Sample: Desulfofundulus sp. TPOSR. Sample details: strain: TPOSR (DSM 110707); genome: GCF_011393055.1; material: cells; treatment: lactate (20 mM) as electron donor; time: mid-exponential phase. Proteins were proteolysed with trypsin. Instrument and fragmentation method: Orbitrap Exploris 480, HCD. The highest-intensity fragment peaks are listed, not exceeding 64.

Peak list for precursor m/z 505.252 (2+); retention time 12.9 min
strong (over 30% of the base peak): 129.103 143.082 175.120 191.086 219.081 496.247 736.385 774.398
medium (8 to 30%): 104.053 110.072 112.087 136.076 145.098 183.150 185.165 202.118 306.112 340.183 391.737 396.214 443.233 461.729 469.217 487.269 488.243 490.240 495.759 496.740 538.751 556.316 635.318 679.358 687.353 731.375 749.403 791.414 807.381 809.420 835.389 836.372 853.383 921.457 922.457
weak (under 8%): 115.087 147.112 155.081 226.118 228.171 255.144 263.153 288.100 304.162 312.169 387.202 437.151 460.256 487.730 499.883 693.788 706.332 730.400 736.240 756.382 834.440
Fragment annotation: y1 +R (175.120) | y2 +E (304.162) | y3 +R (460.256) | y6 +SMI (791.414) | y6 2+ (396.214) | y7 +M (922.457) | y7 2+ (461.729) | b2 +SM (219.081) | b3 +S (306.112) | b4 +M (437.151) | b6 +IR (706.332) | b7 +E (835.389) | y3-NH3 (443.233) | y4-NH3 (556.316) | y5-NH3 (687.353) | y6-NH3 (774.398) | y6-H2O 2+ (387.202) | b3-H2O (288.100) | a2 (191.086) | a7 (807.381) | precursor-H2O 2+ (496.247) | precursor-NH3 2+ (496.740) | immonium M (104.053) | immonium R-NH3 (112.087)
Possible peptides:
* SMSMIRER (confidence 0.99)
Chemical formula: C39H72N14O13S2 | Calculated monoisotopic mass: 1008.4845 Da | Intensity explained: 51% | Bonds covered: 7 of 7 | Order not fixed by the main ion series: none